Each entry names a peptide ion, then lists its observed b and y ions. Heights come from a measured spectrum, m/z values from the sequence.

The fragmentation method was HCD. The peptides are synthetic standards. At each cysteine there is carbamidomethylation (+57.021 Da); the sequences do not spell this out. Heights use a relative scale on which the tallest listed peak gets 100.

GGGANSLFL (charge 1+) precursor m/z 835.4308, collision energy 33
[
* 243.11 = 100 <b4>
* 357.15 = 59 <b5>
* 444.18 = 59 <b6>
* 557.27 = 53 <b7>
* 279.17 = 51 <y2>
* 172.07 = 39 <b3>
* 704.34 = 20 <b8>
]

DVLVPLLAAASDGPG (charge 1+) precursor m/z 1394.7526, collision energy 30
[
* 328.19 = 100 <b3>
* 427.26 = 39 <b4>
* 968.50 = 31 <y11>
* 215.10 = 30 <b2>
* 821.51 = 23 <b8>
* 892.55 = 19 <b9>
* 750.48 = 15 <b7>
* 173.09 = 13 <y2>
* 637.39 = 12 <b6>
* 230.11 = 10 <y3>
* 503.21 = 9 <y6>
* 524.31 = 9 <b5>
* 574.25 = 9 <y7>
* 645.28 = 8 <y8>
* 963.59 = 8 <b10>
* 432.17 = 7 <y5>
* 345.14 = 6 <y4>
* 758.37 = 4 <y9>
* 1067.57 = 3 <y12>
]

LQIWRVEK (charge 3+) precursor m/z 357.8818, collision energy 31
[
* 717.40 = 100 <y5>
* 415.75 = 38 <y6^2>
* 147.11 = 33 <y1>
* 531.32 = 27 <y4>
* 242.15 = 20 <b2>
* 359.21 = 19 <y5^2>
* 830.49 = 9 <y6>
* 276.16 = 7 <y2>
* 479.78 = 7 <y7^2>
* 375.22 = 5 <y3>
* 266.17 = 3 <y4^2>
]

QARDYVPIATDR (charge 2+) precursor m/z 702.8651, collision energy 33
[
* 175.12 = 100 <y1>
* 672.37 = 89 <y6>
* 1230.61 = 55 <b11>
* 733.36 = 44 <b6>
* 934.50 = 32 <y8>
* 1049.53 = 32 <y9>
* 471.23 = 23 <b4>
* 943.50 = 16 <b8>
* 415.71 = 15 <b7^2>
* 771.44 = 15 <y7>
* 1014.54 = 15 <b9>
* 462.23 = 14 <y4>
* 356.20 = 11 <b3>
* 603.32 = 9 <y10^2>
* 290.15 = 7 <y2>
* 634.29 = 7 <b5>
* 638.84 = 7 <y11^2>
* 575.31 = 6 <y5>
* 391.19 = 5 <y3>
* 472.25 = 5 <b8^2>
* 200.10 = 4 <b2>
* 336.69 = 4 <y6^2>
* 507.77 = 4 <b9^2>
* 1115.58 = 4 <b10>
* 367.19 = 2 <b6^2>
]

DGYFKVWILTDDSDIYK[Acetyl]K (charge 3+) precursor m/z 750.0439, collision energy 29
[
* 1009.51 = 100 <b8>
* 1126.53 = 99 <y9>
* 1025.48 = 78 <y8>
* 896.43 = 76 <b7>
* 910.45 = 54 <y7>
* 480.28 = 52 <y3>
* 317.22 = 39 <y2>
* 795.42 = 39 <y6>
* 710.35 = 38 <b6>
* 1239.61 = 30 <y10>
* 708.39 = 25 <y5>
* 336.12 = 24 <b3>
* 593.37 = 23 <y4>
* 1122.60 = 23 <b9>
* 147.11 = 19 <y1>
* 483.19 = 6 <b4>
* 612.33 = 6 <b10^2>
* 505.26 = 5 <b8^2>
* 563.77 = 5 <y9^2>
* 957.01 = 5 <y15^2>
* 448.72 = 4 <b7^2>
* 620.31 = 4 <y10^2>
]

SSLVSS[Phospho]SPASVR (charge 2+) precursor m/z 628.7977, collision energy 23
[
* 870.37 = 100 <y8>
* 387.22 = 37 <b4>
* 969.44 = 34 <y9>
* 288.16 = 32 <b3>
* 541.77 = 19 <y10^2>
* 783.34 = 19 <y7>
* 529.31 = 17 <y5>
* 485.22 = 16 <y9^2>
* 474.26 = 8 <b5>
* 175.12 = 6 <y1>
* 361.22 = 4 <y3>
* 175.07 = 3 <b2>
* 274.19 = 3 <y2>
* 435.69 = 3 <y8^2>
* 585.28 = 3 <y11^2>
]

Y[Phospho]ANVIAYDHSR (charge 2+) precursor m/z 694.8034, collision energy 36
[
* 748.34 = 100 <y6>
* 861.42 = 87 <y7>
* 399.21 = 64 <y3>
* 528.19 = 38 <b4>
* 175.12 = 35 <y1>
* 677.30 = 35 <y5>
* 315.07 = 32 <b2>
* 429.12 = 23 <b3>
* 960.49 = 18 <y8>
* 514.24 = 15 <y4>
* 262.15 = 10 <y2>
* 1074.53 = 8 <y9>
* 431.21 = 5 <y7^2>
* 641.27 = 2 <b5>
]

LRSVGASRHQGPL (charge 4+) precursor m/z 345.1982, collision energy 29
[
* 461.75 = 100 <y9^2>
* 229.15 = 77 <y2>
* 357.22 = 62 <b3>
* 482.78 = 53 <b9^2>
* 270.19 = 52 <b2>
* 364.87 = 36 <b10^3>
* 383.88 = 28 <b11^3>
* 286.18 = 26 <y3>
* 414.25 = 26 <b8^2>
* 575.32 = 24 <b11^2>
* 433.24 = 14 <y8^2>
* 397.72 = 13 <y7^2>
* 422.23 = 11 <y12^3>
* 794.43 = 8 <y7>
* 179.12 = 7 <b3^2>
* 456.29 = 7 <b4>
* 922.49 = 7 <y9>
* 322.19 = 5 <b9^3>
* 132.10 = 4 <y1>
]

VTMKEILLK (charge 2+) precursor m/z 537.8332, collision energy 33
[
* 488.30 = 100 <y8^2>
* 147.11 = 70 <y1>
* 874.54 = 58 <y7>
* 743.50 = 54 <y6>
* 201.12 = 38 <b2>
* 260.20 = 34 <y2>
* 437.78 = 34 <y7^2>
* 702.39 = 30 <b6>
* 815.47 = 27 <b7>
* 975.59 = 26 <y8>
* 373.28 = 17 <y3>
* 486.36 = 16 <y4>
* 589.30 = 15 <b5>
* 372.25 = 10 <y6^2>
* 928.55 = 8 <b8>
* 460.26 = 5 <b4>
]

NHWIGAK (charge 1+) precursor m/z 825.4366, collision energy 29
[
* 438.19 = 100 <b3>
* 551.27 = 68 <b4>
* 574.33 = 64 <y5>
* 679.33 = 42 <b6>
* 252.11 = 32 <b2>
* 388.26 = 25 <y4>
* 608.29 = 11 <b5>
]

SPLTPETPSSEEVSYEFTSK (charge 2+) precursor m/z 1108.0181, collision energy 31
[
* 399.22 = 100 <b4>
* 298.18 = 58 <b3>
* 1489.67 = 42 <y13>
* 861.40 = 30 <y7>
* 185.09 = 27 <b2>
* 908.91 = 27 <y16^2>
* 482.26 = 21 <y4>
* 726.37 = 18 <b7>
* 1816.81 = 18 <y16>
* 611.30 = 13 <y5>
* 335.19 = 12 <y3>
* 234.14 = 11 <y2>
* 959.43 = 11 <y17^2>
* 1590.72 = 10 <y14>
* 625.32 = 9 <b6>
* 745.34 = 8 <y13^2>
* 1089.51 = 8 <y9>
* 147.11 = 4 <y1>
* 795.86 = 4 <y14^2>
* 1392.62 = 4 <y12>
* 774.37 = 3 <y6>
* 1218.55 = 3 <y10>
]

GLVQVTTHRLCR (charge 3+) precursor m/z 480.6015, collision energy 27
[
* 585.81 = 100 <y9^2>
* 635.35 = 75 <y10^2>
* 521.78 = 52 <y8^2>
* 472.25 = 20 <y7^2>
* 171.11 = 12 <b2>
* 270.18 = 5 <b3>
* 421.72 = 4 <y6^2>
* 175.12 = 1 <y1>
* 371.20 = 1 <y5^2>
* 398.24 = 1 <b4>
]

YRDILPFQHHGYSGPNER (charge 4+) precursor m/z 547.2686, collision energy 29
[
* 763.35 = 100 <y13^2>
* 548.28 = 66 <b4>
* 509.24 = 42 <y13^3>
* 661.37 = 42 <b5>
* 714.82 = 23 <y12^2>
* 435.20 = 12 <b3>
* 659.31 = 12 <y6>
* 879.40 = 10 <y8>
* 258.13 = 9 <y4^2>
* 515.26 = 9 <y4>
* 572.28 = 9 <y5>
* 577.26 = 9 <y10^2>
* 641.29 = 9 <y11^2>
* 682.85 = 6 <b11^2>
* 1016.45 = 6 <y9>
* 508.73 = 5 <y9^2>
* 175.12 = 4 <y1>
* 379.71 = 4 <b6^2>
* 418.20 = 4 <y3>
* 836.40 = 4 <b14^2>
* 274.64 = 3 <b4^2>
* 286.64 = 3 <y5^2>
* 822.37 = 3 <y7>
* 331.19 = 2 <b5^2>
* 455.57 = 2 <b11^3>
* 538.93 = 2 <b13^3>
* 557.94 = 2 <b14^3>
* 654.34 = 2 <b10^2>
* 807.89 = 2 <b13^2>
* 905.49 = 2 <b7>
* 1153.51 = 2 <y10>
* 304.16 = 1 <y2>
* 330.16 = 1 <y6^2>
* 819.89 = 1 <y14^2>
]